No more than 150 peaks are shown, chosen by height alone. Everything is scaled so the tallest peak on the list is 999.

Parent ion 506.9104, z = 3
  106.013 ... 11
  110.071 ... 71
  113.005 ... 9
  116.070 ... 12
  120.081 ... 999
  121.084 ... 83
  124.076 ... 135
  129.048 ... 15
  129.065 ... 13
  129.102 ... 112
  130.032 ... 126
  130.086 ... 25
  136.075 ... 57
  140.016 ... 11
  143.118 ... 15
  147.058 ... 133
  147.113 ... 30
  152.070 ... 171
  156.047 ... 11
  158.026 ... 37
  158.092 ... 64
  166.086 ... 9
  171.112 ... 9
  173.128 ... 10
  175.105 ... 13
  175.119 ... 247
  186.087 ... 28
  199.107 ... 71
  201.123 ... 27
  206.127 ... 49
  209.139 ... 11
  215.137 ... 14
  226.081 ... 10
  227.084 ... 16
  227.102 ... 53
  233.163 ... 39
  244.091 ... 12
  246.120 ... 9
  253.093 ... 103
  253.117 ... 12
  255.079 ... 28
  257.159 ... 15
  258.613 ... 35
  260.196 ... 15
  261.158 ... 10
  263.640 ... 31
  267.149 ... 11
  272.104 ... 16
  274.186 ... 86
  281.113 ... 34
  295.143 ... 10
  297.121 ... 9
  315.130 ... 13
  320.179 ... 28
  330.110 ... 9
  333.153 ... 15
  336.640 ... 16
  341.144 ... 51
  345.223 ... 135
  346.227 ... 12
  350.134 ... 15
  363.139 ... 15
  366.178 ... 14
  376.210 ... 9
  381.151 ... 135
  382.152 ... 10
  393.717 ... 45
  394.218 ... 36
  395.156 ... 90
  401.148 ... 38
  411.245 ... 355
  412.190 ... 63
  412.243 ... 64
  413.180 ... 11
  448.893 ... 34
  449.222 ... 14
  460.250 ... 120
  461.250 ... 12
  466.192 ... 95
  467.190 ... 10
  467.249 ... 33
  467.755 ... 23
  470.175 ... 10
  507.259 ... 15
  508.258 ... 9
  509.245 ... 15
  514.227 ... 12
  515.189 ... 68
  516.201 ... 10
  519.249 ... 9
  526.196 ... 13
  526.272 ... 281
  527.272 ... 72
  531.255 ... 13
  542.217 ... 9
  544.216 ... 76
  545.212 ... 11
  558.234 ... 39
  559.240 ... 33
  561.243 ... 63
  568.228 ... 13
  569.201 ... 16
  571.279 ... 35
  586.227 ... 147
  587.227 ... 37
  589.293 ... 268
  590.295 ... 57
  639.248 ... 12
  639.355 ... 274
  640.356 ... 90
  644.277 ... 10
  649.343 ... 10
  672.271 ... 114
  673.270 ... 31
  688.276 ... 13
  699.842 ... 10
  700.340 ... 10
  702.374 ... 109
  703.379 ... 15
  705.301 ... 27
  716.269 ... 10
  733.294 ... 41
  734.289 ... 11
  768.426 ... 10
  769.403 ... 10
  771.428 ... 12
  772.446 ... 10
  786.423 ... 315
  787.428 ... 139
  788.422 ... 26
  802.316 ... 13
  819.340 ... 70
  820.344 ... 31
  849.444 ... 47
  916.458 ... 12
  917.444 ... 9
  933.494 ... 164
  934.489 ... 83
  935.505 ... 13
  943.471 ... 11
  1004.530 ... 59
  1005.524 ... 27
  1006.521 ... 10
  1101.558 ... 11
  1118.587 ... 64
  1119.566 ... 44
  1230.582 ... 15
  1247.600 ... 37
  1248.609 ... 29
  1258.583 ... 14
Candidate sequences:
  C[+71.0371]PENAFFLDHVR: 0.75
  something else: 0.25
Peak annotations:
120.081: Imm-F
411.245: y3
786.423: y6
526.272: y4
639.355: y5
175.119: y1
933.494: y7
586.227: b5
787.428: y6 isotope
147.058: a1
253.093: internal-DH
640.356: y5 isotope
274.186: y2
934.489: y7 isotope
121.084: Imm-F isotope
527.272: y4 isotope
110.071: Imm-H
199.107: internal-PE-CO
515.189: b4
158.092: y1-NH3
1004.530: y8
227.102: internal-PE
341.144: internal-PEN
206.127: y3²⁺
393.717: y6²⁺
733.294: b6
558.234: a5
233.163: internal-FL-CO
401.148: b3
587.227: b5 isotope
1247.600: y10
394.218: y6²⁺ isotope
448.893: y11³⁺
467.249: y7²⁺
263.640: y4²⁺
1248.609: y10 isotope
320.179: y5²⁺
186.087: internal-NA
705.301: a6
467.755: y7²⁺ isotope
569.201: b5-NH3
272.104: b2
509.245: y4-NH3
257.159: y2-NH3
1230.582: y10-NH3
333.153: internal-NAF
366.178: internal-AFF
315.130: internal-ENA
916.458: y7-NH3
244.091: internal-EN
1101.558: y9-NH3
267.149: internal-FF-CO
261.158: internal-FL
226.081: internal-EN-H2O
295.143: internal-FF
716.269: b6-NH3
769.403: y6-NH3
508.258: y4-H2O
297.121: internal-ENA-H2O

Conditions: The sample is from Mus musculus. The study asks how Anks3 mediates cilia-dependent polycystin signaling in the kidney. Anks3 was immunoprecipitated from primary kidney cell cultures of an inducible Pkd1 conditional mouse line, with (Pkd1 knockout) or without (wild type) in vitro doxycycline induction, three mice each. The Anks3 interactors and phosphorylation changes were compared by label-free proteomics. Sample conditions: strain: Pkd1 flox/flox; Pax8rtTA; TetOCre; material: primary kidney cell culture; extract: anti-Anks3 immunoprecipitate, 75 kDa gel band. Peptides were generated by digestion with trypsin. Analysis was carried out on Q Exactive Plus.